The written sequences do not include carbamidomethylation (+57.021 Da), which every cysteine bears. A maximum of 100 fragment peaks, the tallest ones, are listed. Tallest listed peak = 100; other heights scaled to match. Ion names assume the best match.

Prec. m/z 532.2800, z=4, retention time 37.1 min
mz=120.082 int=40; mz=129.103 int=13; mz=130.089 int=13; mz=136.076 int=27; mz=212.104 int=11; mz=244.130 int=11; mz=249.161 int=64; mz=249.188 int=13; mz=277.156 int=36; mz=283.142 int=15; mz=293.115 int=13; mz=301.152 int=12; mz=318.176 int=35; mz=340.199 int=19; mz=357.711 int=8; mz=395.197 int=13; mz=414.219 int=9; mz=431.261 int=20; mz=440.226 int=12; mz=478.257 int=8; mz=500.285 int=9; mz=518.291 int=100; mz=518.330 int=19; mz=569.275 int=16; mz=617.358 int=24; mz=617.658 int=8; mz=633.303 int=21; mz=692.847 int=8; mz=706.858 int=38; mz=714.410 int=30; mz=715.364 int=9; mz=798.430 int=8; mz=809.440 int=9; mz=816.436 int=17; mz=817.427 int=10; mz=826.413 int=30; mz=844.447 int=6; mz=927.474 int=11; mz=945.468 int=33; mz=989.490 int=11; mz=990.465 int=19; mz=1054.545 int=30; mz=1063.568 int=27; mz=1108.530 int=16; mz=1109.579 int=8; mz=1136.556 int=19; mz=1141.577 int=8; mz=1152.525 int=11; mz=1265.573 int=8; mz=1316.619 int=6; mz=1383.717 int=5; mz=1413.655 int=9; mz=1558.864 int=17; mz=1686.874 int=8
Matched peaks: y5 = 518.291, a2 = 249.161, imm F = 120.082, b2 = 277.156, y3 = 318.176, y7 = 714.410, imm Y = 136.076, y6 = 617.358, b10(2+) = 633.303, y4 = 431.261, y1-18 = 129.103, y1-17 = 130.089, internal YE = 293.115, y3-17 = 301.152, internal PN = 212.104, y2-17 = 244.130, y5-18 = 500.285, y7(2+) = 357.711, y15 = 1686.874, y8-17 = 844.447
Sequence: LYYEESLRPNFPVSIGNK
Certainty: very likely
Lower-ranked matches: nothing close
Theoretical neutral mass: 2125.0844 Da | Explained intensity: 50% | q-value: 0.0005 | Residues the ladder does not order: L1-Y2, E4-N10, G16-K18

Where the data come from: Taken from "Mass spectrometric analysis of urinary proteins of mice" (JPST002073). The sample was taken from Mus musculus. Digestion protease: trypsin. Instrument | TripleTOF 5600.